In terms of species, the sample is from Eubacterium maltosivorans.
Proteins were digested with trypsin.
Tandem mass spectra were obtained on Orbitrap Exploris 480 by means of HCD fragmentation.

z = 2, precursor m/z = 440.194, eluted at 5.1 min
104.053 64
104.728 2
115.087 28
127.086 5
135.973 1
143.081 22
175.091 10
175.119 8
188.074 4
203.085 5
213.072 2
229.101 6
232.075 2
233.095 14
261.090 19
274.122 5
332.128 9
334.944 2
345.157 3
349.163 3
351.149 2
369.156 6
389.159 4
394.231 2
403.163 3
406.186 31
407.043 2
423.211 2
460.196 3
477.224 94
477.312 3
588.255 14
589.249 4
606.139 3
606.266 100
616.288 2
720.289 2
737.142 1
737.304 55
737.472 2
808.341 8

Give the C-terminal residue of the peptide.
It is arginine (R).

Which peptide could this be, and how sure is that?
1. AAMEAGC[Propionamide]R [high, 90%]

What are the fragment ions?
104.05 imm(M)
115.09 a2
143.08 b2
175.09 int. AM-CO
175.12 y1
203.09 int. AM
232.08 int. GC[Propionamide]
233.10 int. ME-CO
261.09 int. ME
274.12 b3
332.13 int. AME
349.16 y2
369.16 y6^2
389.16 y3-NH3
403.16 b4
406.19 y3
460.20 y4-NH3
477.22 y4
588.26 y5-H2O
606.27 y5
737.30 y6
808.34 y7

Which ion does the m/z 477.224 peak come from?
The peak at m/z 477.224 is the ion y4, which here means the last 4 residues (AGCR), charge 1+.